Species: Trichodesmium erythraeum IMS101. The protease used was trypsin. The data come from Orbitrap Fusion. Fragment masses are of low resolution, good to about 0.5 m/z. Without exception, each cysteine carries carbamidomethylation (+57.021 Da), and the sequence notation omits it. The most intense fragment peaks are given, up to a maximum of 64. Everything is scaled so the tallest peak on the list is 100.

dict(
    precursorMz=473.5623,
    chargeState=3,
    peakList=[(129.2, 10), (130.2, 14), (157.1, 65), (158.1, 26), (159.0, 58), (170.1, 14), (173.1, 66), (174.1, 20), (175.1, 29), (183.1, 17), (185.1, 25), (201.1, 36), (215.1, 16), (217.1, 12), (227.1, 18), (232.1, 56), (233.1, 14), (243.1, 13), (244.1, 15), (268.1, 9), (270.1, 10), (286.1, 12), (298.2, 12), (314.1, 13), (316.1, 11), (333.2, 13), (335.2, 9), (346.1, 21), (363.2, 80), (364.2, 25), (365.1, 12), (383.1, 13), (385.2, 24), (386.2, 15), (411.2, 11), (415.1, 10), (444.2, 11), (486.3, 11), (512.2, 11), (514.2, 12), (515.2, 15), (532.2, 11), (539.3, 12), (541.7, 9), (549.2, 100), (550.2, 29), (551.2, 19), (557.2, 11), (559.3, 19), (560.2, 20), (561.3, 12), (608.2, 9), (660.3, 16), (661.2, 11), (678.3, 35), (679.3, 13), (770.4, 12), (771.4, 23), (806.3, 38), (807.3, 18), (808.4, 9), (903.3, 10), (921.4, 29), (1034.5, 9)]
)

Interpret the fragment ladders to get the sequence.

The precursor ion (m/z 473.5623, charge 3+) has a neutral mass of 1417.665 Da.

y series, C-terminal residue first, counted from water plus a proton (19.018):
y1 175.1: +156.1 = R
y2 232.1: +57.0 = G
y3 363.2: +131.1 = M
y4 549.2: +186.0 = W
y5 678.3: +129.1 = E
y(n) 806.3: +128.0 = maybe K/Q, or A + G; order not shown
y(n) 921.4: +115.1 = D
y(n) 1034.5: +113.1 = L/I
Interval from the last y ion to the full peptide (MH+): 384.2 = a stretch that the mass alone does not identify

b ladder from the N-terminus, baseline proton = 1.007:
b2 185.1: +184.1 = maybe A + L/I, or P + S; order not shown
b3 314.1: +129.0 = E
b4 385.2: +71.1 = A

The steps fix [gap 184.1]EALD[gap 128.0]EWMGR, where a mass stands for residues that they leave open. Leu and Ile weigh the same, so both are written L.

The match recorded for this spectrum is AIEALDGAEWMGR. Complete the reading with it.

184.1 Da is AI, whose residues add up to 184.121.
128.0 Da is GA, whose residues add up to 128.059.
The whole peptide comes to 1417.666 Da, against 1417.665 measured.

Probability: 99%
Fragment ions: a2 or y1-18 at 157.1; immonium W at 159.0; y1 at 175.1; b2 at 185.1; y2 at 232.1; a3 at 286.1; b6-18^2 at 298.2; b3 at 314.1; y3-17 at 346.1; y3 at 363.2; y3 iso1 at 364.2; b4 at 385.2; y4-17 at 532.2; y4 at 549.2; y4 iso1 at 550.2; y5-18 at 660.3; y5 at 678.3; y5 iso1 at 679.3; y7 at 806.3; y7 iso1 at 807.3; y8 at 921.4; y9 at 1034.5